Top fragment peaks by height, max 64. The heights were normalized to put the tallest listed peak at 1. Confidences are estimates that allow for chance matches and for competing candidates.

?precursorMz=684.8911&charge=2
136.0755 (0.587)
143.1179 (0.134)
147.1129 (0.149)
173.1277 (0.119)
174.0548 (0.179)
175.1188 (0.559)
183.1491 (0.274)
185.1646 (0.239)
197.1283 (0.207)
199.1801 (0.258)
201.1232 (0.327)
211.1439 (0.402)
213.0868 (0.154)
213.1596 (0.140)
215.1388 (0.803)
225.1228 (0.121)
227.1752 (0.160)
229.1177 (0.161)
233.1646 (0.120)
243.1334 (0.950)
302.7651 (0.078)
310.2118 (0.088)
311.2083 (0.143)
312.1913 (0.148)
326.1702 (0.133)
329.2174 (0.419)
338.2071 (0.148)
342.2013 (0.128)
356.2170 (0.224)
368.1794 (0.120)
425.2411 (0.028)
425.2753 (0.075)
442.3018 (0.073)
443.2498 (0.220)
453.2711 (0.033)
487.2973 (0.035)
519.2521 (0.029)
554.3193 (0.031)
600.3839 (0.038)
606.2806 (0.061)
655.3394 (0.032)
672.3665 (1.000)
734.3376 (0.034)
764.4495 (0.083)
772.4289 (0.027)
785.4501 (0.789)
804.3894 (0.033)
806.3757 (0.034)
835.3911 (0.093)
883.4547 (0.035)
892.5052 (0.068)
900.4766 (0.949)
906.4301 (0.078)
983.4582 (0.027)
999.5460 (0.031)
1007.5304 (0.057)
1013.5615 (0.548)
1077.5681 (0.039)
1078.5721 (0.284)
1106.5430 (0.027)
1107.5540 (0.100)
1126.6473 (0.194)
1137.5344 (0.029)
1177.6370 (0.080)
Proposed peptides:
1) EIILN[Deamidated]LPATVER (about even, 50%)
2) EIIIN[Deamidated]LPATVER (about even, 50%)
The sequence fits with Ile and with Leu.
Precursor neutral mass: 1367.768 Da
Ions assigned under the best match:
TV-CO internal	173.1277
y1+	175.1188
LP-CO internal	183.1491
II-CO internal	199.1801
TV internal	201.1232
LP internal	211.1439
a2+	215.1388
b2-H2O+	225.1228
II internal	227.1752
LN[Deamidated] internal	229.1177
b2+	243.1334
N[Deamidated]LP internal	326.1702
b3-H2O+	338.2071
ILN[Deamidated] internal	342.2013
b3+	356.2170
y6-NH3+	655.3394
y6+	672.3665
y7+	785.4501
y8-NH3+	883.4547
y8+	900.4766
y9+	1013.5615
y10+	1126.6473
b11-NH3+	1177.6370

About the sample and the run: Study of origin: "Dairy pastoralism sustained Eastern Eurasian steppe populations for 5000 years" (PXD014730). The sample: organism: Homo sapiens (ancient); material: dental calculus; extract: demineralized, SP3 protein extraction. Proteins were subjected to digestion with trypsin. Measured on Q Exactive.